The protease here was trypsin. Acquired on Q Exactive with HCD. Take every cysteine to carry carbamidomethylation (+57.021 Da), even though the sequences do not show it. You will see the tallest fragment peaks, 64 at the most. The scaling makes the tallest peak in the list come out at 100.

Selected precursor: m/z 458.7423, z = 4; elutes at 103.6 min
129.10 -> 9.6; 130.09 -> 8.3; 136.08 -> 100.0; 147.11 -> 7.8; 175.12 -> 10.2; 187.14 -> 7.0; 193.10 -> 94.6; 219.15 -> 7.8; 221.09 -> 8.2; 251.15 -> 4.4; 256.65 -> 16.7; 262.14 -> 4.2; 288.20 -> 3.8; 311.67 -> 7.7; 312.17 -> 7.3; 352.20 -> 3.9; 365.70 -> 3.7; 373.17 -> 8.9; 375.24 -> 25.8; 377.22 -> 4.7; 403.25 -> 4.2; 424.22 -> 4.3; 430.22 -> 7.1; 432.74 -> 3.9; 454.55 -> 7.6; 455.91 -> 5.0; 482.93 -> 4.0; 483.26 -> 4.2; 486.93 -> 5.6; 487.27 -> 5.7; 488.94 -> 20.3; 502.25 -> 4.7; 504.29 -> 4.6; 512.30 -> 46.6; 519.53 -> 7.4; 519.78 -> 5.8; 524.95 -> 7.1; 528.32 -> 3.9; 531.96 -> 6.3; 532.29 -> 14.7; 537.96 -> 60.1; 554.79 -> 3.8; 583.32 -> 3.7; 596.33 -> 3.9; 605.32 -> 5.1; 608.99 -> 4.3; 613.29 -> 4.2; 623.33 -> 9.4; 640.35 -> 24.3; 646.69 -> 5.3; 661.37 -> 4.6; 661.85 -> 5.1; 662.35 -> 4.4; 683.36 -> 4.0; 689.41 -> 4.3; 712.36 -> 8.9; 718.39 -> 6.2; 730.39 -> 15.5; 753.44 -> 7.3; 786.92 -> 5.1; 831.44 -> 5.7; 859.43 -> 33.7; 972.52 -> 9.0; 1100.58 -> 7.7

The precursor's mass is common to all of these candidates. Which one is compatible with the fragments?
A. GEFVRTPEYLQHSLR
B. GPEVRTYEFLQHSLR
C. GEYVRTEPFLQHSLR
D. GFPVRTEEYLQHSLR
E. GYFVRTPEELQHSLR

It is E, GYFVRTPEELQHSLR.

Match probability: 0.99
Peak labels: 136.08 [Imm-Y], 193.10 [a2], 537.96 [y13(3+)], 512.30 [y4], 375.24 [y3], 640.35 [y5], 488.94 [y12(3+)], 256.65 [y4(2+)], 175.12 [y1], 623.33 [b5], 221.09 [b2], 311.67 [y5-H2O(2+)], 753.44 [y6], 312.17 [b5(2+)], 605.32 [y10(2+)], 455.91 [y11(3+)], 377.22 [y6(2+)], 504.29 [internal FVRT], 403.25 [internal FVR], 683.36 [y11(2+)], 432.74 [y7-H2O(2+)], 554.79 [y9(2+)], 288.20 [y2]